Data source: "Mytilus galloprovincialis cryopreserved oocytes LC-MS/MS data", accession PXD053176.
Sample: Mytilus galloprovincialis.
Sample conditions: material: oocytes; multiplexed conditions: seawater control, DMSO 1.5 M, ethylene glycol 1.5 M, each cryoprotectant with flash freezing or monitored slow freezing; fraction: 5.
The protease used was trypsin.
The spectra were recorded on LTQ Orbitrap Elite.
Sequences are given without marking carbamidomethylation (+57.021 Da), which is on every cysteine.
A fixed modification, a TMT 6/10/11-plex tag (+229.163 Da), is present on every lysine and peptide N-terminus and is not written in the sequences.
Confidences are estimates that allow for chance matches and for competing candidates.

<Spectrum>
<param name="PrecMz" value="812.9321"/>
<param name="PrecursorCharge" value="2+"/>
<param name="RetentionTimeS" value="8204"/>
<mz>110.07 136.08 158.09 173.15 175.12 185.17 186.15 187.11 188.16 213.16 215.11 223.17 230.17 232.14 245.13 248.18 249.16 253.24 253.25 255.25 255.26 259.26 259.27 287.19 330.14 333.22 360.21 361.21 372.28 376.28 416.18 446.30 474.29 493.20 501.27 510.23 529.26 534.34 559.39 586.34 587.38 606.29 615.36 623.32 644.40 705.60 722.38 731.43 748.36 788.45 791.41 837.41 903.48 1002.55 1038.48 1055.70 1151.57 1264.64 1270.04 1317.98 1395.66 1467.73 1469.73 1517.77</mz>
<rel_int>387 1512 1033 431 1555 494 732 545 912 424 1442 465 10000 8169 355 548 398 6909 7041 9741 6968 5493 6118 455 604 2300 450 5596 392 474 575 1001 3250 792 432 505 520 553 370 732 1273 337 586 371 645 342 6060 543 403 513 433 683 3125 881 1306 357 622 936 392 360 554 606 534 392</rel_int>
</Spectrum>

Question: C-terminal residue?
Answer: Arginine, symbol R.

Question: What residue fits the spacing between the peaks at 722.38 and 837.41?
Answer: A gap of 115.03 fits asparagine (N) with deamidation, residue mass 115.03.

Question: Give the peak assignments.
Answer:
ion	m/z
y1	175.12
y2	232.14
y4	510.23
y5	623.32
y6	722.38
y7	837.41
y10	1038.48
y11	1151.57
b1	361.21
b2	474.29
b3	587.38
b4	644.40
b5	731.43
b6	788.45
b7	903.48
b8	1002.55
y1-NH3	158.09
y2-NH3	215.11
y3-NH3	330.14
y4-NH3	493.20
y5-NH3	606.29
a1	333.22
a2	446.30
a3	559.39
int(VI-CO)	185.17
int(VI)	213.16
immonium Y	136.08
whole tag	230.17

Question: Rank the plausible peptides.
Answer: MLIGSGN(+0.98)VIYDGR
Probability: 99%
Close rivals: none in contention

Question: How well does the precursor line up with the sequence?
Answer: The calculated value is m/z 812.9319, and the resulting error is +0.2 ppm.